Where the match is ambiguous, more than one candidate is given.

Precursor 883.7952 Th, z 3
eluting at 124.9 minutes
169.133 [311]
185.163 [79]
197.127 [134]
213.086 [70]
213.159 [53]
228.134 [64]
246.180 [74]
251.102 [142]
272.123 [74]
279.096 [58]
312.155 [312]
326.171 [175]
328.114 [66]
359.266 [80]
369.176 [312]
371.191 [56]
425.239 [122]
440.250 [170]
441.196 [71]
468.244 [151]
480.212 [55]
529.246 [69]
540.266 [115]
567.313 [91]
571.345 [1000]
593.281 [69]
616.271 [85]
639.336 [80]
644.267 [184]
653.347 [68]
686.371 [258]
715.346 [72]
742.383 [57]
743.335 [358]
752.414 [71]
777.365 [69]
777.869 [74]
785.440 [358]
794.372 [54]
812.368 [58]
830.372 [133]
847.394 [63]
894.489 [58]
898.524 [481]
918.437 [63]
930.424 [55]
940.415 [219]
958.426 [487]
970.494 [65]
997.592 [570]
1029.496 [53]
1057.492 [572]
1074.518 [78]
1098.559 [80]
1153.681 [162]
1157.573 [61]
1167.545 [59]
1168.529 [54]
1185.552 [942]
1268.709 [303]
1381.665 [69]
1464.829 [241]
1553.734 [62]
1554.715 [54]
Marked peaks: y2 +VK 246.180, y3 +L 359.266, y5 +PD 571.345, y6 +D 686.371, y7 +V 785.440, y8 +L 898.524, y9 +V 997.592, y11 +GV 1153.681, y12 +D 1268.709, y14 +PV 1464.829, b2 +DY 279.096, b5 +IDH 644.267, b6 +V 743.335, b7 +S 830.372, b8 +Q 958.426, b9 +V 1057.492, b9^2 529.246, b10 +Q 1185.552, b10^2 593.281, b12 +PV 1381.665, b14 +DG 1553.734, b14^2 777.365, b8-18 940.415, b10-18 1167.545, b10-17 1168.529, a2 251.102, a5 616.271, a8 930.424, a9 1029.496, internal-PV-28 169.133, internal-VL-28 185.163, internal-PV 197.127, internal-DP 213.086, internal-VL 213.159, internal-QV 228.134, internal-VDG 272.123, internal-PVD 312.155, internal-PDL 326.171, internal-DPD 328.114, internal-PVDG 369.176, internal-VDGV 371.191, internal-LVDP 425.239, internal-DPDL 441.196, internal-PVDGV 468.244, internal-PVDGVV 567.313, b14^2+i 777.869
Candidates, best first: {"DYIDHVSQVQPVDGVVLVDPDLVK": "99%"}
PTMs: none
Formula: C119H189N29O39
Precursor error: -2.3 ppm
Explained intensity: 88%
Protein match: S-arrestin (SAG, P10523)
Position in protein: 34-57
Species: Homo sapiens
Precursor neutral mass: 2648.364 Da

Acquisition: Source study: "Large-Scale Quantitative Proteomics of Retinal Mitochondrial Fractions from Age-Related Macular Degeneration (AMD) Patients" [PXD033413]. The sample comes from Homo sapiens. Conditions of this sample: material: retinal pigment epithelium, organelle-enriched fraction; clinical group: early AMD (Minnesota Grading System stage 2). Proteins were cut into peptides with trypsin. Instrument for these spectra: Orbitrap Fusion Lumos.